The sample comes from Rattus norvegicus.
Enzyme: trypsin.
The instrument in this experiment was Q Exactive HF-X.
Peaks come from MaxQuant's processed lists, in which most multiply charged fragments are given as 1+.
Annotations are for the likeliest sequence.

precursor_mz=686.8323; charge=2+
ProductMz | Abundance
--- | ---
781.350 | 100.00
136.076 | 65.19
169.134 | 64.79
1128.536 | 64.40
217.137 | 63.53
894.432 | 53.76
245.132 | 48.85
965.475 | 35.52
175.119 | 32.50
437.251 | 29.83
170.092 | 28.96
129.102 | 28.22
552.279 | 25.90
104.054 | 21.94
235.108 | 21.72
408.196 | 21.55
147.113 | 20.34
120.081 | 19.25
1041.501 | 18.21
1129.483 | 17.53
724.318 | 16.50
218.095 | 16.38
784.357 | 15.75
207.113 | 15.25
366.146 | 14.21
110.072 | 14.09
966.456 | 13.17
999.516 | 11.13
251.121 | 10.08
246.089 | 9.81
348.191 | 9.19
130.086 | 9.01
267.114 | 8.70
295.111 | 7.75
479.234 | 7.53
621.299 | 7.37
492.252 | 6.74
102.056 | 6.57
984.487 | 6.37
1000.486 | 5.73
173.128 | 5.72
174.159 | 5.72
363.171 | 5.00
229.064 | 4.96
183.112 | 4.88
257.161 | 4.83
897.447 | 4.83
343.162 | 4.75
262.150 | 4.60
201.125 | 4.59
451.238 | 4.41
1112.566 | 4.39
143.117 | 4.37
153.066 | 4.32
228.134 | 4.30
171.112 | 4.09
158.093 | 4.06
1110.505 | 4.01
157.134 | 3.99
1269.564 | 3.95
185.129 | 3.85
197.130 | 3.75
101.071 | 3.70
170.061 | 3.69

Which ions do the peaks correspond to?
104.054 is M immonium; 136.076 is Y immonium; 143.117 is internal IG-CO; 157.134 is internal AI-CO; 158.093 is y1-NH3; 171.112 is internal IG; 175.119 is y1; 185.129 is internal AI; 207.113 is internal YA-CO; 217.137 is a2; 228.134 is internal IGG; 235.108 is internal YA; 245.132 is b2; 257.161 is y2-NH3; 295.111 is internal MY; 343.162 is internal IGGD; 348.191 is internal YAI; 366.146 is internal MYA; 408.196 is b3; 437.251 is y3; 451.238 is a4; 479.234 is b4; 552.279 is y4; 781.350 is y7; 894.432 is y8; 965.475 is y9; 1128.536 is y10

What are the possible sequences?
LMYAIGGDDYVR
P(correct): 0.99
Close rivals: none